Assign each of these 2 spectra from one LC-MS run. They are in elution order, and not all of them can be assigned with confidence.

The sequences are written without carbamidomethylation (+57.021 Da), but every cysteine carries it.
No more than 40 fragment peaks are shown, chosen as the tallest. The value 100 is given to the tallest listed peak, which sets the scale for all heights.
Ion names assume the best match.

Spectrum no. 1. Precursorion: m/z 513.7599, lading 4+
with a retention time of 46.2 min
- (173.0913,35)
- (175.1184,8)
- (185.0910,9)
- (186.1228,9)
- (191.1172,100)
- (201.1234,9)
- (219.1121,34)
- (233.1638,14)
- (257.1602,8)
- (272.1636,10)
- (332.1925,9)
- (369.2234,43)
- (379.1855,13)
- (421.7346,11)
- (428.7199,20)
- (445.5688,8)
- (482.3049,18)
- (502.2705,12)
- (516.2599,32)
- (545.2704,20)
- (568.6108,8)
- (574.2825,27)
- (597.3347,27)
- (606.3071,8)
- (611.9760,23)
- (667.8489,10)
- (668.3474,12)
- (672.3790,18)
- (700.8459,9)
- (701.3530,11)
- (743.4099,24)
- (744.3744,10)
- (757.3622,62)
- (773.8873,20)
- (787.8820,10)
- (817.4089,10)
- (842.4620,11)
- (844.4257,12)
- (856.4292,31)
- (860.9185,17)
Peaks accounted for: 667.8489: y12^2; 445.5688: y12^3; 773.8873: y14^2 +PD; 516.2599: y14^3; 817.4089: y15^2 +S; 545.2704: y15^3; 611.9760: y17^3 +LS; 219.1121: b2 +AF; 332.1925: b3 +L; 860.9185: b16^2; 574.2825: b16^3; 257.1602: y2-H2O; 191.1172: a2; 668.3474: y12^2 M+1
Sequences that fit:
1. AFLSSPDHVNRPIN[Deamidated]GNGKQ [0.30]
2. AFLSSPDHVNRPINGN[Deamidated]GKQ [0.30]
Same sequence; the site is what is uncertain.

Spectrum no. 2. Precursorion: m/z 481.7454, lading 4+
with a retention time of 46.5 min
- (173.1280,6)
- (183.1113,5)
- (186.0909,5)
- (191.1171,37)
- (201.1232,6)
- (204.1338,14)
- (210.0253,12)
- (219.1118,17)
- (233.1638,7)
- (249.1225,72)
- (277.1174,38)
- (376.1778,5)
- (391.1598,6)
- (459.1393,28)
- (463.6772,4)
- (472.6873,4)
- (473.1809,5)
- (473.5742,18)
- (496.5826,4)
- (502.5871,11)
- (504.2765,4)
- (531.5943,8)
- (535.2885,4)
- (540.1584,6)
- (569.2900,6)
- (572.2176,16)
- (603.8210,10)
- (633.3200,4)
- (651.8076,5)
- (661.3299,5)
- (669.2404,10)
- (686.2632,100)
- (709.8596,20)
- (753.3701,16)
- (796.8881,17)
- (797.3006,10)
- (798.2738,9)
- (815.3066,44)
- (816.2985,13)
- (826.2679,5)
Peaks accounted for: 204.1338: y2 +GK; 376.1778: y4 +GN[Deamidated]; 535.2885: y10^2; 603.8210: y11^2 +H; 709.8596: y13^2 +PD; 473.5742: y13^3; 753.3701: y14^2 +S; 502.5871: y14^3; 796.8881: y15^2 +S; 531.5943: y15^3; 569.2900: y16^3 +L; 219.1118: b2 +AF; 661.3299: b12^2; 191.1171: a2
Sequences that fit:
1. AFLSSPDHVNRPINGN[Deamidated]GK [0.80]
2. AFLSSPDHVNRPIN[Deamidated]GNGK [0.10]
Same sequence; the site is what is uncertain.

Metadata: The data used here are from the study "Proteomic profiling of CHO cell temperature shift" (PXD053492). Organism: Cricetulus griseus. Sample details: strain: CHO-K1 (monoclonal antibody producing); material: cells; medium: SFM-II; treatment: temperature shift to 31 °C. The protease used was trypsin. Instrument: Orbitrap Eclipse; fragmentation: HCD.